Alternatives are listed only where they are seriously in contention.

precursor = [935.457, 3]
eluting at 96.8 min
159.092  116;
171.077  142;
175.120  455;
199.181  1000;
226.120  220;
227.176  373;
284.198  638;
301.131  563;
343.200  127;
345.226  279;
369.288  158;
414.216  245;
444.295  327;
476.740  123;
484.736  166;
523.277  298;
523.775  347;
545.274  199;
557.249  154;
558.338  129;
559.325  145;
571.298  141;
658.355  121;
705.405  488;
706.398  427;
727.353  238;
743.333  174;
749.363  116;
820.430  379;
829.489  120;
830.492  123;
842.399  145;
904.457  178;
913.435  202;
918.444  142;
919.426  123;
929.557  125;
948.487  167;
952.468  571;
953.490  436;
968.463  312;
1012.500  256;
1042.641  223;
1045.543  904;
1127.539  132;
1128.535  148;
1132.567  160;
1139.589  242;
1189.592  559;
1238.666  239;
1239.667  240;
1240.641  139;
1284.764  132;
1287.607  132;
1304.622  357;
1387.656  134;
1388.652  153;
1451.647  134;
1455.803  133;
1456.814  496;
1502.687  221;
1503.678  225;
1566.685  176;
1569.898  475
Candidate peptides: {"IIGIFSGHQWVDM[Oxidation]N[Deamidated]GSPQDFNVAVR": "very strong, 99%"}
Modifications: oxidation on M13 and deamidation on N14
Monoisotopic mass: 2803.3388 Da
Bond coverage: 16 of 24
From protein: Serine protease 23 (PRSS23, O95084)
Protein's organism: Homo sapiens
Observed mass: 2803.349 Da
Marked peaks:
159.092	W immonium
175.120	y1
199.181	a2
226.120	internal-PQ
227.176	b2
284.198	b3
345.226	y3
414.216	internal-QWV
444.295	y4
523.277	y9++
523.775	y9++ M+1
558.338	y5
705.405	y6
820.430	y7
948.487	y8
1045.543	y9
1132.567	y10
1139.589	b10
1189.592	y11
1238.666	b11
1239.667	b11 M+1
1287.607	y12-NH3
1304.622	y12
1387.656	y13-CH4SO
1388.652	y13-CH4SO M+1
1451.647	y13
1502.687	y14-CH4SO
1503.678	y14-CH4SO M+1
1566.685	y14

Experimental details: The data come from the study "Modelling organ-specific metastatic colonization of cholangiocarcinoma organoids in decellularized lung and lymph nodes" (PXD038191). The analysed material came from Homo sapiens. Sample conditions: material: decellularized lung tissue. Proteolysis was carried out with trypsin. Precursors were fragmented using HCD; instrument: Orbitrap Fusion Lumos.